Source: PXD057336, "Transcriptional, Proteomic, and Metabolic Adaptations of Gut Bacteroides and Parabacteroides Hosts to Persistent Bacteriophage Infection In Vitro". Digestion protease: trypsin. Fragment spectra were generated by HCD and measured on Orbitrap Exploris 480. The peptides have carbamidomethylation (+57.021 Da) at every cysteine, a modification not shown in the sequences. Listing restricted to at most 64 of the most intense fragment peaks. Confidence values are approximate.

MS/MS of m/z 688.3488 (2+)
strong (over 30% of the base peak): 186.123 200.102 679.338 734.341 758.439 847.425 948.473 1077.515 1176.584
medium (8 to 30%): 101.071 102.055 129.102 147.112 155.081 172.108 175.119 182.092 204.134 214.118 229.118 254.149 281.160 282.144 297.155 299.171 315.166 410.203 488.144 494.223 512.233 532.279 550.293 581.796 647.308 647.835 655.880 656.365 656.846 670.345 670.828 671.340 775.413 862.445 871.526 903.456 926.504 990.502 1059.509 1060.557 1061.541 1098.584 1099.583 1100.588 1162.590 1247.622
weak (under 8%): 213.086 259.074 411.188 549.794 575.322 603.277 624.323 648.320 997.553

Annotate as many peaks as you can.
- y1 +R, 175.119
- y5, 532.279
- y6 +D, 647.308
- y7 +S, 734.341
- y8 +L, 847.425
- y9 +T, 948.473
- y10 +E, 1077.515
- y11 +V, 1176.584
- y12 +A, 1247.622
- b2 +QA, 200.102
- b3 +V, 299.171
- y10-H2O, 1059.509
- b2-H2O, 182.092
- b3-H2O, 281.160
- b3-NH3, 282.144
- b4-H2O, 410.203
- b4-NH3, 411.188
- b5-NH3, 512.233
- a1, 101.071
- a2, 172.108
- prec-H2O++, 679.338
- internal VE, 229.118
- imm E, 102.055

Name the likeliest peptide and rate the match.
QAVETLSDANATR [highly likely, 90%]
Apparently also in the isolation window: NVTAGASPM[Oxidation]DIKR, 2+, precursor 688.35. Ions: b2 214.118, b3 315.166, y6 775.413, y7 862.445, y9 990.502, y10 1061.541, y11 1162.590